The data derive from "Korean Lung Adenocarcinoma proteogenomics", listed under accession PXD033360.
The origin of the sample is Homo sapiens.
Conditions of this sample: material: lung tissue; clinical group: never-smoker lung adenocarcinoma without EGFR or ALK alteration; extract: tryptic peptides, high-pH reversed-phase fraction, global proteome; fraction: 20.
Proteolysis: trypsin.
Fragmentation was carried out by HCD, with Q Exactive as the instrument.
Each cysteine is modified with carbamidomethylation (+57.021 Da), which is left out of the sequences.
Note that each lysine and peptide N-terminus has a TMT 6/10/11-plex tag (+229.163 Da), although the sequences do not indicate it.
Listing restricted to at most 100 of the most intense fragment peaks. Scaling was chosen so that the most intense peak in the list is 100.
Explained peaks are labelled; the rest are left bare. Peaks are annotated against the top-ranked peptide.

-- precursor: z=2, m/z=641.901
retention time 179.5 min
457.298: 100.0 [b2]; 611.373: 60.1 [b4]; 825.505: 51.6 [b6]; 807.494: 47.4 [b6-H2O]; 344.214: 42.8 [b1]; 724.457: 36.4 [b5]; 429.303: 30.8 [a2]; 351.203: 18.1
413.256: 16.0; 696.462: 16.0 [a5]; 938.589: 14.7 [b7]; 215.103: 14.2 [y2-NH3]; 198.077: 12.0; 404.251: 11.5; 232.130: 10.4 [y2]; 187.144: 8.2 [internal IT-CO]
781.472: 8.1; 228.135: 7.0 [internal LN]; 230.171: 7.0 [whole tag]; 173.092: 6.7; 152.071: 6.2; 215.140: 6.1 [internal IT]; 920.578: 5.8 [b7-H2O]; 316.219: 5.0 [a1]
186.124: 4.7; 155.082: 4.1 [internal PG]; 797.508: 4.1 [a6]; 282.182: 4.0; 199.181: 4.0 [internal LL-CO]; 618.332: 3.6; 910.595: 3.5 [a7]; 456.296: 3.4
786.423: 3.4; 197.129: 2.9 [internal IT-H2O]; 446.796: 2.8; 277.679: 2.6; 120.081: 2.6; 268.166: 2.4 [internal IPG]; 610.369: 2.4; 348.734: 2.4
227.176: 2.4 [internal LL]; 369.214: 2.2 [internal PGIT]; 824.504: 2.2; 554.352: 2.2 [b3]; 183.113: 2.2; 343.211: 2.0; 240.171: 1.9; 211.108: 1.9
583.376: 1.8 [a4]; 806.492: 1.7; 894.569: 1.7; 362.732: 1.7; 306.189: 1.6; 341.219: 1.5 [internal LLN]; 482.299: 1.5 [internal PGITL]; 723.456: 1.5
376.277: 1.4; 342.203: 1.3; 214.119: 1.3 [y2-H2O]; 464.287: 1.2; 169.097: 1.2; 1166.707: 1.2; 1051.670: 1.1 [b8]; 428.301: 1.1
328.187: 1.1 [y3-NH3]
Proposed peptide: NIPGITLLNV
ID confidence: 99%
Formula: C56[13C]4H104N13[15N]O16
Explained intensity: 79%
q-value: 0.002
Protein match: Large ribosomal subunit protein uL4 (RPL4, P36578)
Protein's organism: Homo sapiens
Precursor neutral mass: 1281.787 Da
Peptide ends: one end was not made by the enzyme
Residues whose order the peaks leave open: N9-V10